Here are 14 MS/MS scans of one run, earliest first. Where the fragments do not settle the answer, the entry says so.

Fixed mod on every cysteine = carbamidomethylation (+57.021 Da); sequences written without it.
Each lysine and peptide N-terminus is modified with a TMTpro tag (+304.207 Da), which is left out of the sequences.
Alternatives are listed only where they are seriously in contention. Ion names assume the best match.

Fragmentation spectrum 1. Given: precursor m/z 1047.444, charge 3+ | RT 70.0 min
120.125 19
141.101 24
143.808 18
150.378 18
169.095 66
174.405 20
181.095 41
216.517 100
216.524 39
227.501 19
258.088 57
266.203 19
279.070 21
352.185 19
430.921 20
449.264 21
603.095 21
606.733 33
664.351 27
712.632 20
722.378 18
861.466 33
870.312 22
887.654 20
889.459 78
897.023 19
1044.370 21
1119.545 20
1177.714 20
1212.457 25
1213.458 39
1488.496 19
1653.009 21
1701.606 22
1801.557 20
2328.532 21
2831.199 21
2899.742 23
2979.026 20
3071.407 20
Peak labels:
449.264,b2
606.733,y12(2+)
664.351,b4
861.466,a7
870.312,y8
889.459,b7
1044.370,y10
1212.457,y12
Shortlist: {"GSSQGPAPCPAPAPT(ph)PAPASSSSCCGSGR": "60%"}

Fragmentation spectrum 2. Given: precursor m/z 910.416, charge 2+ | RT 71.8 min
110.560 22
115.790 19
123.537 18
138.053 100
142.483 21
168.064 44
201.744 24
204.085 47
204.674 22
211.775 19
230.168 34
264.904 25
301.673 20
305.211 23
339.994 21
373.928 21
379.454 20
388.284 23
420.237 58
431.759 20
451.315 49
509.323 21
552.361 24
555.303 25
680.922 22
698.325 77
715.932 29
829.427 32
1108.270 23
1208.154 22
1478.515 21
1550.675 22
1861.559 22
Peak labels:
420.237,b1
451.315,y1
552.361,y2
555.303,a2
698.325,b3
829.427,y4-H2O
Shortlist: {"DYDAM(ox)GS(ph)QTK": "85%", "DYDAM(ox)GSQT(ph)K": "5%"}
The doubt is over which residue is modified.
Mods: oxidation on M5 and phosphorylation on S7; Share of listed intensity explained: 27%; Protein's organism: Homo sapiens

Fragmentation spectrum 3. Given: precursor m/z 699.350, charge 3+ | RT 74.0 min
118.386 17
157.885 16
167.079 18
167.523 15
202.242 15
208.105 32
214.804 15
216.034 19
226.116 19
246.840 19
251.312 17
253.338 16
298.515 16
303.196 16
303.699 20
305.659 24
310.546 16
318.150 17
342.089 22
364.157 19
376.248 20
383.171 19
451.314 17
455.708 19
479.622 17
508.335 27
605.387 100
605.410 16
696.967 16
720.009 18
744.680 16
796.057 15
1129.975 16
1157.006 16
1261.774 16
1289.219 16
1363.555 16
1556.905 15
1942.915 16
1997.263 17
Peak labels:
303.196,y3(2+)
376.248,b1
451.314,y1
508.335,y2
605.387,y3
Shortlist: {"AM(ox)STTSISS(ph)PQPGK": "30%", "AM(ox)STT(ph)SISSPQPGK": "15%", "AM(ox)STTS(ph)ISSPQPGK": "15%", "AM(ox)ST(ph)TSISSPQPGK": "15%"}
The doubt is over which residue is modified.

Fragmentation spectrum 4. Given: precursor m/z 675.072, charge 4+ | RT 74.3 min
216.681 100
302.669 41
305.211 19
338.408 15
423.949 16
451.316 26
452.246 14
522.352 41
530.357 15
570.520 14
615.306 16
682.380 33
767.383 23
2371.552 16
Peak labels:
305.211,whole tag
451.316,y1
452.246,b1
522.352,y2
615.306,b2
682.380,y3
Shortlist: {"M(ox)YS(ph)EPKSEEETCAK": "50%", "M(ox)YSEPKS(ph)EEETCAK": "25%", "M(ox)YSEPKSEEET(ph)CAK": "15%"}
The doubt is over which residue is modified.
Protein's organism: Homo sapiens

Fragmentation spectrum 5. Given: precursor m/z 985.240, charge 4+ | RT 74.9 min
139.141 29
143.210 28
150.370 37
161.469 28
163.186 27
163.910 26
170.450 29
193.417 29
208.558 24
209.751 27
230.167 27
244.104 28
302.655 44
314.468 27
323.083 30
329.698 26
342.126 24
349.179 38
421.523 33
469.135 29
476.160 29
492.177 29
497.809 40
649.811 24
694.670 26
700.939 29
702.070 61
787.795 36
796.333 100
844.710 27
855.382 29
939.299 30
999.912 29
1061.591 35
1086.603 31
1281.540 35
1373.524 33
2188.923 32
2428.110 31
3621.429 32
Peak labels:
349.179,y3
497.809,b3(2+)
796.333,y8
1281.540,y13
Shortlist: {"QEKPAEKPAETPVATS(ph)PTATDSTSGDSSR": "35%", "QEKPAEKPAET(ph)PVATSPTATDSTSGDSSR": "20%"}
The doubt is over which residue is modified.

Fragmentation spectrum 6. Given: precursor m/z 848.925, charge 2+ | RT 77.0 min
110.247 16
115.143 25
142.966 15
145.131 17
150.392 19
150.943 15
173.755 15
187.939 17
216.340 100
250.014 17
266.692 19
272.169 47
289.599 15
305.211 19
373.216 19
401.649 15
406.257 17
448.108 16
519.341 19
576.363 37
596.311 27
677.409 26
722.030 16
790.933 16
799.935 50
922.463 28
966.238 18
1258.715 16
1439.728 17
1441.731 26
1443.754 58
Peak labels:
272.169,y2
305.211,whole tag
373.216,y3
406.257,b1
519.341,b2
576.363,b3
596.311,y6-H3PO4
677.409,b4
799.935,precursor-H3PO4(2+)
922.463,y9-H3PO4
Shortlist: {"TLGTPTQPGS(ph)TPR": "65%", "TLGTPTQPGST(ph)PR": "30%"}
The doubt is over which residue is modified.
Protein's organism: Homo sapiens

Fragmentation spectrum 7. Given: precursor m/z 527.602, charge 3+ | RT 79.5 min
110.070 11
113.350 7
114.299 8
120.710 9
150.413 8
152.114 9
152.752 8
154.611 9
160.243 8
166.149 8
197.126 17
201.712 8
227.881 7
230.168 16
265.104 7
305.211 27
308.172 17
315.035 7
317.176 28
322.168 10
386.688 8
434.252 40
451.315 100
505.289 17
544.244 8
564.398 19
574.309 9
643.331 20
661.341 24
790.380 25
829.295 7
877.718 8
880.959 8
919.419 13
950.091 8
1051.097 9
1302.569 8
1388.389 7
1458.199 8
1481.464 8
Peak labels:
434.252,b1
451.315,y1
505.289,b2
564.398,y2
574.309,b3-H3PO4
661.341,b4-H3PO4
790.380,b5-H3PO4
919.419,b6-H3PO4
Shortlist: {"EAS(ph)SEELK": "55%", "EASS(ph)EELK": "45%"}
The doubt is over which residue is modified.
Protein's organism: Homo sapiens

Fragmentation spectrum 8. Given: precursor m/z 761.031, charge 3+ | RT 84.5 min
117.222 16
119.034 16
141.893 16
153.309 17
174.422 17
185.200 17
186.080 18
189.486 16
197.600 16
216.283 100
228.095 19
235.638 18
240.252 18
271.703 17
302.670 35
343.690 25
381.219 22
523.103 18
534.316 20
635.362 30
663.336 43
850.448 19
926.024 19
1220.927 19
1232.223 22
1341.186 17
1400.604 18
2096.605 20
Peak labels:
534.316,b3
635.362,b4
663.336,y7
850.448,b7
Shortlist: {"SAATSGAGSTTS(ph)GVVSGSLGSR": "15%", "SAATSGAGS(ph)TTSGVVSGSLGSR": "15%", "SAATSGAGST(ph)TSGVVSGSLGSR": "10%", "SAATSGAGSTT(ph)SGVVSGSLGSR": "10%"}
The doubt is over which residue is modified.

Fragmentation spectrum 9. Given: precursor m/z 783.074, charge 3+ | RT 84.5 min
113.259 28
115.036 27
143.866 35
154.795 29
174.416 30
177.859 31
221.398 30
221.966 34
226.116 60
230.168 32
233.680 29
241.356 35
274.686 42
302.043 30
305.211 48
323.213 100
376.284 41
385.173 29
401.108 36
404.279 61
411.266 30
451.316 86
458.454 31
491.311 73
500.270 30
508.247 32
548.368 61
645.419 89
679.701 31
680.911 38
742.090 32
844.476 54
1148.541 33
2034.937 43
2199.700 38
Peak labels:
226.116,internal-PQ
274.686,y2(2+)
305.211,whole tag
323.213,y3(2+)
376.284,a1
404.279,b1
451.316,y1
491.311,b2
508.247,internal-PQQPG
548.368,y2
645.419,y3
844.476,b5
Shortlist: {"VSPQQPGPS(ph)GSAPQPPK": "50%", "VSPQQPGPSGS(ph)APQPPK": "40%"}
The doubt is over which residue is modified.
Protein's organism: Homo sapiens

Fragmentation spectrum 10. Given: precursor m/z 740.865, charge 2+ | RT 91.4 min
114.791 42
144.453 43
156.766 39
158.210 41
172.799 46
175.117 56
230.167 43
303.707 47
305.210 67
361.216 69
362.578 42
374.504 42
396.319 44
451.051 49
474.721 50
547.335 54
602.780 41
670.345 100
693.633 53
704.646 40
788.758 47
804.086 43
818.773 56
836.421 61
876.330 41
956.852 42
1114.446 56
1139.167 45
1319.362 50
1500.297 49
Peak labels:
175.117,y1
361.216,y3
547.335,b2
670.345,y6
836.421,y8-H3PO4
Shortlist: {"LEPS(ph)PPDVSR": "90%"}
Mods: phosphorylation on S4; Share of listed intensity explained: 23%; Protein's organism: Homo sapiens

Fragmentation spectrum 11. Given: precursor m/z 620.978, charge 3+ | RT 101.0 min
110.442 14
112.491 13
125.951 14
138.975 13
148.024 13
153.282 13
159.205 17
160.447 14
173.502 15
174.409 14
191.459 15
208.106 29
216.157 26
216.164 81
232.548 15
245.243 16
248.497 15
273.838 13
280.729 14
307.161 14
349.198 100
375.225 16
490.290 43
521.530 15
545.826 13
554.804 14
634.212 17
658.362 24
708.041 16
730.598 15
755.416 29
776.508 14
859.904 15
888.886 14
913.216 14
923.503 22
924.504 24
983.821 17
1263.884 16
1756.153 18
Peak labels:
490.290,b2
658.362,y5
755.416,y6
923.503,y8
924.504,y8 M+1
Shortlist: {"GQSS(ph)PPPAPPICLR": "80%", "GQS(ph)SPPPAPPICLR": "10%"}
The doubt is over which residue is modified.
Protein's organism: Homo sapiens

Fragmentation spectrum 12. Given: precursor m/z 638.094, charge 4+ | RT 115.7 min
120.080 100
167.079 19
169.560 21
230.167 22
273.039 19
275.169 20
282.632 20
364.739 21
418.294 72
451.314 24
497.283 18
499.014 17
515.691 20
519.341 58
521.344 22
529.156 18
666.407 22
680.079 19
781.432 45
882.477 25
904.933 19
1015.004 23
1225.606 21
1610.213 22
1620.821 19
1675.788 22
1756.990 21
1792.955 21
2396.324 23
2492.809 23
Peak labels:
120.080,F immonium
418.294,b1
451.314,y1
519.341,b2
521.344,y4(2+)
666.407,b3
781.432,b4
882.477,b5
Shortlist: {"LTFDTTFS(ph)PNTGKK": "85%", "LTFDTT(ph)FSPNTGKK": "10%"}
The doubt is over which residue is modified.
Mods: phosphorylation on S8; Share of listed intensity explained: 45%; Protein's organism: Homo sapiens

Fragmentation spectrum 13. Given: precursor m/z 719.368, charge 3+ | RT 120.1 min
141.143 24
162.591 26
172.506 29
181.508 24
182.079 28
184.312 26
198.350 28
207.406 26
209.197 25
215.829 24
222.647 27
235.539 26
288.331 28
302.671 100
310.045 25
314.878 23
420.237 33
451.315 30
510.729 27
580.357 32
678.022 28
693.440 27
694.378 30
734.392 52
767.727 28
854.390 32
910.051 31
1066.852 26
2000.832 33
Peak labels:
420.237,b1
451.315,y1
580.357,y2
693.440,y3
734.392,b4
Shortlist: {"DVSQSS(ph)ISFQIEK": "45%", "DVSQSSIS(ph)FQIEK": "30%", "DVSQS(ph)SISFQIEK": "15%"}
The doubt is over which residue is modified.
Protein's organism: Homo sapiens

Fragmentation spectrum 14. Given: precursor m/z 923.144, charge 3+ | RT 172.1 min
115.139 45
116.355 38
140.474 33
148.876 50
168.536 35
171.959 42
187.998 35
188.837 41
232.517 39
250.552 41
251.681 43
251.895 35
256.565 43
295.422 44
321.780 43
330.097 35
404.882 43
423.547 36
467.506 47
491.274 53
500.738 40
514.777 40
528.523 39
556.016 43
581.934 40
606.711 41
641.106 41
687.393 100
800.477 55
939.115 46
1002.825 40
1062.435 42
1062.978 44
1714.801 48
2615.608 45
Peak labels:
491.274,b2
687.393,b4
800.477,b5
Shortlist: {"DAPVLLS(ph)ASPSLGSLELQDLTTR": "25%", "DAPVLLSAS(ph)PSLGSLELQDLTTR": "20%"}
The doubt is over which residue is modified.

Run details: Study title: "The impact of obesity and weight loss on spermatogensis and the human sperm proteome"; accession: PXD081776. Species of origin: Homo sapiens. Obese participants were followed before and 3 and 6 months after bariatric surgery, and compared with normal-weight controls. Sperm and seminal fluid proteomes and phosphoproteomes were measured with TMT labelling. Sonication, trypsin digestion (S-trap), TMTpro labelling with global internal standard, Fe(III)-NTA phosphopeptide enrichment, high-pH fractionation, nanoLC (180 min gradient) on Q Exactive HF-X. Enzyme used for proteolysis: trypsin. Fragmentation type: HCD.